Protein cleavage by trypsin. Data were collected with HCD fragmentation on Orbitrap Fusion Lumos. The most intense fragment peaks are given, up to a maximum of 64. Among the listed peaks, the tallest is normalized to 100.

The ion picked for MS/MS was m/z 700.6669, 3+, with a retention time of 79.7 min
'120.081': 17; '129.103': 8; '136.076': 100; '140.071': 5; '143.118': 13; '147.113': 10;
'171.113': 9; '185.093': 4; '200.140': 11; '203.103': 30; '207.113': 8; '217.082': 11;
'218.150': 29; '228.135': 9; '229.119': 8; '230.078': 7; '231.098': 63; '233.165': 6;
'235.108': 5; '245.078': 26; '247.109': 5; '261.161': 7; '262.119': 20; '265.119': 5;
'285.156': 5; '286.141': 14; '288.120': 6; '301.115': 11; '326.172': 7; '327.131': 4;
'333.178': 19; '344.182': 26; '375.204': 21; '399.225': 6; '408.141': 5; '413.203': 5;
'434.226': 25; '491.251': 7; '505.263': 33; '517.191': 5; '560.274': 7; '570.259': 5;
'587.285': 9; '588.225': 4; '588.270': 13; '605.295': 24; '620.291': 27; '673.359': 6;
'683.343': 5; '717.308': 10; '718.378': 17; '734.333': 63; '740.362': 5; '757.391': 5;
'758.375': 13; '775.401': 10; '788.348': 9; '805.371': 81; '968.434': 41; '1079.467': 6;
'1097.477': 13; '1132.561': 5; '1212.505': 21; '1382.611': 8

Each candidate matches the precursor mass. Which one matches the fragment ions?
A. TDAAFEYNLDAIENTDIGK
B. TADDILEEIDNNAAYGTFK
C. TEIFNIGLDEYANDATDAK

The answer is C.

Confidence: 0.99
Annotated peaks:
- imm F, 120.081
- y1-H2O, 129.103
- imm Y, 136.076
- int IG-CO, 143.118
- y1, 147.113
- int IG, 171.113
- y2-H2O, 200.140
- a2, 203.103
- int YA-CO, 207.113
- int TD, 217.082
- y2, 218.150
- int NI, 228.135
- int LD, 229.119
- int ND, 230.078
- b2, 231.098
- int IF-CO, 233.165
- int YA, 235.108
- int DE, 245.078
- int IF, 261.161
- int FN, 262.119
- int NIG, 285.156
- int GLD, 286.141
- int DAT, 288.120
- int AND, 301.115
- b3-H2O, 326.172
- y3, 333.178
- b3, 344.182
- int IFN, 375.204
- int IGLD, 399.225
- int DEY, 408.141
- y4, 434.226
- b4, 491.251
- y5, 505.263
- b5-H2O, 587.285
- b5-NH3, 588.270
- b5, 605.295
- y6, 620.291
- y7-NH3, 717.308
- b6, 718.378
- y7, 734.333
- b7-H2O, 757.391
- b7-NH3, 758.375
- b7, 775.401
- y8-NH3, 788.348
- y8, 805.371
- y9, 968.434
- y10-H2O, 1079.467
- y10, 1097.477
- b10, 1132.561
- y11, 1212.505
- y13, 1382.611